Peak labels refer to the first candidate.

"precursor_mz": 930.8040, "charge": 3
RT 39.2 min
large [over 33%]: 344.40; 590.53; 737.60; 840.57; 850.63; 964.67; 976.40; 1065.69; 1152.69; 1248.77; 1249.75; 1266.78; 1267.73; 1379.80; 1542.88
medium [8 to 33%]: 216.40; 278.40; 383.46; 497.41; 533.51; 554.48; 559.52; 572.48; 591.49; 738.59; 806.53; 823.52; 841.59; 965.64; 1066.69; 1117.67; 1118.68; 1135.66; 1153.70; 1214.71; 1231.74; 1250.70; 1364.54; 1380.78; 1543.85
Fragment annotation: 533.51: y5, 590.53: y6, 737.60: y7, 850.63: y8, 964.67: y9, 1065.69: y10, 1152.69: y11, 1266.78: y12, 1379.80: y13, 1542.88: y14, 976.40: y18^2, 216.40: b2, 344.40: b3, 554.48: b5, 840.57: b8, 1135.66: b11, 1248.77: b12, 572.48: y6-H2O, 1249.75: y12-NH3, 823.52: b8-NH3, 1117.67: b11-H2O, 1231.74: b12-NH3, 591.49: y6 13C, 738.59: y7 13C, 841.59: b8 13C, 965.64: y9 13C, 1066.69: y10 13C, 1153.70: y11 13C, 1250.70: y12-NH3 13C, 1267.73: y12 13C, 1380.78: y13 13C, 1543.85: y14 13C
Interpretation: TNQPLGDNPPTIYINSTNIFGGTEVK
Estimated confidence: confident, 99%
PTMs: none; Share of listed intensity explained: 88%; Cleavages seen: 15 of 25; Residues whose order the peaks leave open: T1-N2, P4-L5, G6-N8, P9-T11, G22-K26

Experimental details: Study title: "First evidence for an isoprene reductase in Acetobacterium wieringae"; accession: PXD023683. An anaerobic enrichment culture dominated by Acetobacterium wieringae (with a minor Comamonas sp.) was grown on H2/bicarbonate with or without isoprene to find proteins involved in isoprene reduction to methylbutene. Label-free comparative metaproteomics of replicate cultures from both conditions was combined with metagenome-assembled genomes. Sample conditions: organism: enrichment culture (Acetobacterium wieringae and Comamonas sp.); material: cells; medium: H2/bicarbonate minimal medium; treatment: isoprene; time: 10 days. Digested with trypsin. For these measurements the instrument was Orbitrap Fusion Lumos and fragmentation was done by HCD. The fragment scans are low resolution (about ±0.5 m/z).